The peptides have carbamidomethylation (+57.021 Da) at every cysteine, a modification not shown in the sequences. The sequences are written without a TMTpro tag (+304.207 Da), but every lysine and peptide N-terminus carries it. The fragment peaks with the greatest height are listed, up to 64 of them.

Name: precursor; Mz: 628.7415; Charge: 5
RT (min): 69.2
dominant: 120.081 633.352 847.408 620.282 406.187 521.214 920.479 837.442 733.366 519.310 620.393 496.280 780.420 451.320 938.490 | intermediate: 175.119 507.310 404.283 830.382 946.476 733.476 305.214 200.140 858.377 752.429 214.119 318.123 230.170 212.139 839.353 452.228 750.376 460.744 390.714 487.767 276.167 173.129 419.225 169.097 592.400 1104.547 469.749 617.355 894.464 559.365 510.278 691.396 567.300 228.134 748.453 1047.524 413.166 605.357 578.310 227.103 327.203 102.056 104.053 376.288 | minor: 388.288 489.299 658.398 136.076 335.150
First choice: TTILPAEDEM(ox)PEIM(ox)DSFKK (fairly confident, 90%)
Elemental formula: C120[13C]21H230N24[15N]6O44S2; Calculated mass: 3138.6650 Da; Intensity explained: 21%; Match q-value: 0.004; Source protein: Glutamate--glyoxylate aminotransferase 1 (GGAT1, Q9LR30); Residues: 445-463; Organism: Arabidopsis thaliana; Precursor neutral mass: 3138.671 Da
Marked peaks:
* 102.056 = imm(E)
* 104.053 = imm(M)
* 120.081 = imm(F)
* 305.214 = intact tag
* 451.320 = y1
* 489.299 = b2-H2O
* 507.310 = b2
* 559.365 = y4 2+
* 592.400 = a3
* 620.393 = b3
* 733.476 = b4
Likely co-fragmented peptide: VDNFGTVNLVDACR/3 at m/z 628.66, with y1 175.119, y2 335.150, y3 406.187, b2 519.310, y4 521.214, y5 620.282, b3 633.352, y6 733.366, b4 780.420, b5 837.442, y7 847.408, b6 938.490, y8 946.476, y9 1047.524, y10 1104.547

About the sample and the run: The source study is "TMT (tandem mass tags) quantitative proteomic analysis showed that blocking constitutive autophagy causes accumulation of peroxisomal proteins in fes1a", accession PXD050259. The sample was prepared from Arabidopsis thaliana. Conditions of this sample: material: seedlings; medium: MS solid medium. Digestion enzyme: trypsin. Recorded with HCD fragmentation (instrument: Q Exactive HF).